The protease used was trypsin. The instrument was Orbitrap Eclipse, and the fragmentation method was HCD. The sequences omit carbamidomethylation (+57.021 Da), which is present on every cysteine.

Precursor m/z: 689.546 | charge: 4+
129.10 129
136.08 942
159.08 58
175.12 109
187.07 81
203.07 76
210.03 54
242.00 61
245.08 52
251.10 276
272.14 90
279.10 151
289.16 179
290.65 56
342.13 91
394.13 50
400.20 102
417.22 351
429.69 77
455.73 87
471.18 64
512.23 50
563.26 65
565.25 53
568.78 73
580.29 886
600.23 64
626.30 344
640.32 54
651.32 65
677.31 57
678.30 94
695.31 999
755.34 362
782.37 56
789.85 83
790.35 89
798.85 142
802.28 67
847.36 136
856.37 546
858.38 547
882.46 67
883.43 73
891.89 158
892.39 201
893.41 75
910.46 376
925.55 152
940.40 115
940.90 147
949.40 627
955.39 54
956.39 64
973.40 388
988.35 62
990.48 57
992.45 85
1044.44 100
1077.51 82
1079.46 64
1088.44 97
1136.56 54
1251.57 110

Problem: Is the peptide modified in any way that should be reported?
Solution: The answer is no.

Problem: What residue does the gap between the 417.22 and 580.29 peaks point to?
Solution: Here the gap is 163.07, a match for tyrosine (Y) with its residue mass of 163.06.

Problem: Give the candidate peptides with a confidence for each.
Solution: KMHDRLEPEDEESDADYDYQNR [confident]

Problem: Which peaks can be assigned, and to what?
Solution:
* 695.31 = y5
* 136.08 = immonium Y
* 580.29 = y4
* 949.40 = b16^2
* 858.38 = y6
* 856.37 = b14^2
* 973.40 = y7
* 910.46 = b7
* 755.34 = b12^2
* 417.22 = y3
* 626.30 = b10^2
* 251.10 = internal-DY-CO
* 892.39 = b15^2 isotope
* 289.16 = y2
* 891.89 = b15^2
* 279.10 = internal-DY
* 940.90 = b16-NH3^2
* 798.85 = b13^2
* 847.36 = b14-H2O^2
* 940.40 = b16-H2O^2
* 175.12 = y1
* 400.20 = y3-NH3
* 1044.44 = y8
* 1088.44 = b18^2
* 342.13 = internal-PED
* 272.14 = y2-NH3
* 790.35 = b13-H2O^2 isotope
* 455.73 = b7^2
* 789.85 = b13-H2O^2
* 187.07 = internal-DA
* 429.69 = y6^2
* 203.07 = internal-SD
* 568.78 = b9^2
* 882.46 = a7
* 563.26 = y4-NH3
* 956.39 = y7-H2O isotope
* 471.18 = internal-EPED
* 159.08 = internal-DA-CO
* 990.48 = b8-NH3
* 677.31 = y5-H2O
* 290.65 = y4^2
* 1136.56 = b9
* 955.39 = y7-H2O
* 245.08 = internal-ED
* 512.23 = b4
* 394.13 = internal-DYD

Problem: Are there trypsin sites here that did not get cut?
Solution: 2, namely after K1 and R5.

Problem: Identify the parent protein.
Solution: Coagulation factor V (F5, P12259), residues 708 to 729.